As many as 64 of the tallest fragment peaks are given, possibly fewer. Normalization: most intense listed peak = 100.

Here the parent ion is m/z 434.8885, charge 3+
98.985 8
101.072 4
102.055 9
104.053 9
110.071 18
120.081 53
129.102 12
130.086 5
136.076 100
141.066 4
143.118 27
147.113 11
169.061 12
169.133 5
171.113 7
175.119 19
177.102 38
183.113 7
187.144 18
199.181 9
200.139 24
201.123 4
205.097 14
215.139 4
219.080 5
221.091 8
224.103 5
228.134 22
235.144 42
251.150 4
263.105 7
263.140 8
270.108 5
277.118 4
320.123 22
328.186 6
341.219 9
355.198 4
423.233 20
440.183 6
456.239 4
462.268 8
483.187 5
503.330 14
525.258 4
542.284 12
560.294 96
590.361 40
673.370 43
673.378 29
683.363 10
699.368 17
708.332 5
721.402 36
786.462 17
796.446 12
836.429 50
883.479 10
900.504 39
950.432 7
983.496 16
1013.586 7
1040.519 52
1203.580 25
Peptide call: VYGFDMSSIRK
Estimated confidence: confident, 99%
Alternative assignments: none found
Mods: none
Molecular formula: C58H91N15O17S
Precursor mass error: -0.1 ppm
Backbone bonds with an ion: 8 of 10
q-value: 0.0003
Protein: type I protein arginine methyltransferase (NEMVEDRAFT_v1g179399, A7RLI7)
Position in protein: 228-238
Species: Nematostella vectensis
Measured neutral mass: 1301.644 Da
Residues whose order the peaks leave open: S8-R10
Assigned peaks: y1 at 147.113, y4 at 503.330, y5 at 590.361, y6 at 721.402, y7 at 836.429, y8 at 983.496, y9 at 1040.519, y10 at 1203.580, b2 at 263.140, y1-18 at 129.102, y1-17 at 130.086, y3-17^2+ at 200.139, a2 at 235.144, internal GF-28 at 177.102, internal SI-18 at 183.113, internal SI at 201.123, internal GF at 205.097, internal MS at 219.080, internal YG at 221.091, internal GFD at 320.123, internal YGFD at 483.187, imm. M at 104.053, imm. F at 120.081, imm. Y at 136.076

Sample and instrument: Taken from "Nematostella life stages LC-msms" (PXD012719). The sample material stems from Nematostella vectensis. Proteins were digested with trypsin. Instrument: Q Exactive. These are deconvoluted peaks, so an ion of higher charge, the precursor included, can appear at its 1+ m/z.